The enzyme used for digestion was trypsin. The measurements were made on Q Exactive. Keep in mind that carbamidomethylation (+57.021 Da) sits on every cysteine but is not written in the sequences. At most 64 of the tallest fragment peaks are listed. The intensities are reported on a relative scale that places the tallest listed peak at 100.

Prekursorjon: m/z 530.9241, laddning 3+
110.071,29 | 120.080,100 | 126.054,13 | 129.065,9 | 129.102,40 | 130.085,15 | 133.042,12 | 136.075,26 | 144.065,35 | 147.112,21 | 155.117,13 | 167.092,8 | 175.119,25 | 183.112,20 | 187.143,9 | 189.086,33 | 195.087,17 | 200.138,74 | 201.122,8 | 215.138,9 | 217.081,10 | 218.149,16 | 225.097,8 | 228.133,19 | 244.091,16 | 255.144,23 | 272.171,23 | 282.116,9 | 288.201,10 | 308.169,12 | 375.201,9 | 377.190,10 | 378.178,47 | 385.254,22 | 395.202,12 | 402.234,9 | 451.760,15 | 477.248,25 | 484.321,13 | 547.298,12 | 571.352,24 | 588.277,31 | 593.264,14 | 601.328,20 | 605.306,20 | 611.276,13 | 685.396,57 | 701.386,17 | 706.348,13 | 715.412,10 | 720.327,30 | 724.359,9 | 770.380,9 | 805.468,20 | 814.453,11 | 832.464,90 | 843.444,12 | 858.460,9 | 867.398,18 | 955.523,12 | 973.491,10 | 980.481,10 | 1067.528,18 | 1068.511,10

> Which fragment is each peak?
147.112 is y1, 218.149 is y2, 378.178 is y3, 477.248 is y4, 605.306 is y5, 720.327 is y6, 867.398 is y7, 980.481 is y8, 217.081 is b2, 611.276 is b6, 724.359 is b7, 129.102 is y1-18, 130.085 is y1-17, 200.138 is y2-18, 201.122 is y2-17, 588.277 is y5-17, 593.264 is b6-18, 706.348 is b7-18, 189.086 is a2, 282.116 is GHS internal, 308.169 is LGH internal, 395.202 is LGHS internal, 110.071 is immonium H, 120.080 is immonium F, 133.042 is immonium C(cam)

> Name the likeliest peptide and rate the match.
1. DTLGHSLFDQVCAK - 0.99

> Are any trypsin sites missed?
It has none.

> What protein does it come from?
FERM domain-containing protein (MEDL_69040, A0A8S3VI75), residues 35 to 48.